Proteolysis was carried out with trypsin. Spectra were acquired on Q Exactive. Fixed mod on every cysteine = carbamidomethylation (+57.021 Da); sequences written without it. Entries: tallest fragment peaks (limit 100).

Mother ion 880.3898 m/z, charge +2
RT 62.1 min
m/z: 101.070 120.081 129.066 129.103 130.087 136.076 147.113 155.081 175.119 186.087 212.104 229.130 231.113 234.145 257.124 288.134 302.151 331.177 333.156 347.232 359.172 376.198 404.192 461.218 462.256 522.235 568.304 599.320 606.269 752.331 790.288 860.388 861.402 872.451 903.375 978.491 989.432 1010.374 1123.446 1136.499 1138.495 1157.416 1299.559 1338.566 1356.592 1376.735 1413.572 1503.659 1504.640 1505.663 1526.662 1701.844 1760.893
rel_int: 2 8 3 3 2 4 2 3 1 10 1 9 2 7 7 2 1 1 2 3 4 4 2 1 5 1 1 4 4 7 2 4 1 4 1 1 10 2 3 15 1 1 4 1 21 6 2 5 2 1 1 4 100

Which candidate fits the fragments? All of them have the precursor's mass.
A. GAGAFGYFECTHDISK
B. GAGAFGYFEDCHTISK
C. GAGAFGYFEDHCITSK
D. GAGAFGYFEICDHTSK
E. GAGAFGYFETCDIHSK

A, peptide GAGAFGYFECTHDISK. The b and y ion matches total 19 for A, 17 for B, 15 for C, 15 for D and 16 for E.

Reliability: 0.99
Peak assignments:
* 1356.592 = y11
* 1136.499 = y9
* 186.087 = b3
* 989.432 = y8
* 229.130 = a4
* 120.081 = imm F
* 234.145 = y2
* 752.331 = y12^2
* 257.124 = b4
* 1503.659 = y12
* 462.256 = y4
* 1299.559 = y10
* 606.269 = b7-18
* 860.388 = y7
* 136.076 = imm Y
* 599.320 = y5
* 376.198 = a5
* 347.232 = y3
* 129.103 = y1-18
* 129.066 = b2
* 147.113 = y1
* 404.192 = b5
* 333.156 = internal GAFG
* 1413.572 = b13
* 101.070 = a2
* 130.087 = y1-17
* 461.218 = b6
* 1526.662 = b14
* 1338.566 = y11-18